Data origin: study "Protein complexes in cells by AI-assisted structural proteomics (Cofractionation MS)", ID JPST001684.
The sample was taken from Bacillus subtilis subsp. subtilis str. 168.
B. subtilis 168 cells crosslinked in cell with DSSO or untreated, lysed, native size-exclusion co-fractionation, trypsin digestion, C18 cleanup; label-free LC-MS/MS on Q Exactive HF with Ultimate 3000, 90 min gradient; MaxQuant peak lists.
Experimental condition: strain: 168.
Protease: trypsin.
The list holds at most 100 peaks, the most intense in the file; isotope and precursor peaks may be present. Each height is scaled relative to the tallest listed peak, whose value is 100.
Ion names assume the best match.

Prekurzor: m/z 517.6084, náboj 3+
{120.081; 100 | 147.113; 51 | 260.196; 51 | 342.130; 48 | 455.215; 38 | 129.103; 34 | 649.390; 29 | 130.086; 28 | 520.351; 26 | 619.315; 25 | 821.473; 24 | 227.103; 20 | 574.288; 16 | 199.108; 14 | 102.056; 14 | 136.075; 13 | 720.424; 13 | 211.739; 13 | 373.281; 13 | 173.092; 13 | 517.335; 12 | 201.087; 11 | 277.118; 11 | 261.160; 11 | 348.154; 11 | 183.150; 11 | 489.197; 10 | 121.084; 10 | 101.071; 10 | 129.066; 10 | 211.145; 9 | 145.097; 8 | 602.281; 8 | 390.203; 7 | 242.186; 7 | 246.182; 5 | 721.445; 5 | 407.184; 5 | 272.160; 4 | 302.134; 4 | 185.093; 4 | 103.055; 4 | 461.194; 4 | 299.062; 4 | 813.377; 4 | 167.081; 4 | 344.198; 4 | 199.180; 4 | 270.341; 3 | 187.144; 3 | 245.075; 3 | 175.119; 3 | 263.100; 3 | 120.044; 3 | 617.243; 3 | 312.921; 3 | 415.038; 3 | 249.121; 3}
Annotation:
147.113 → y_1
260.196 → y_2
373.281 → y_3
187.144 → y_3²⁺
520.351 → y_4
649.390 → y_5
720.424 → y_6
821.473 → y_7
211.145 → b_2
455.215 → b_4
602.281 → b_5
129.103 → y_1-H2O
130.086 → y_1-NH3
242.186 → y_2-H2O
813.377 → b_7-H2O
183.150 → a_2
574.288 → a_5
145.097 → internal TA-CO
173.092 → internal TA
199.108 → internal PE-CO
201.087 → internal AE
227.103 → internal PE
245.075 → internal ED
261.160 → internal FL
263.100 → internal DF
277.118 → internal EF
302.134 → internal TAE
342.130 → internal PED
348.154 → internal AEF
390.203 → internal EFL
489.197 → internal PEDF
101.071 → imm Q
102.056 → imm E
120.081 → imm F
121.084 → imm F M+1
First choice: LPEDFQTAEFLLK
Estimated confidence: 99%
Formula: C73H111N15O22
Monoisotopic mass: 1549.8028 Da
Precursor error: +0.4 ppm
Intensity explained: 83%
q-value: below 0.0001
From protein: Acetyl-coenzyme A carboxylase carboxyl transferase subunit beta (accD, C0SP93)
Measured neutral mass: 1549.803 Da
Stretches of unproven order: L1-P2, E3-D4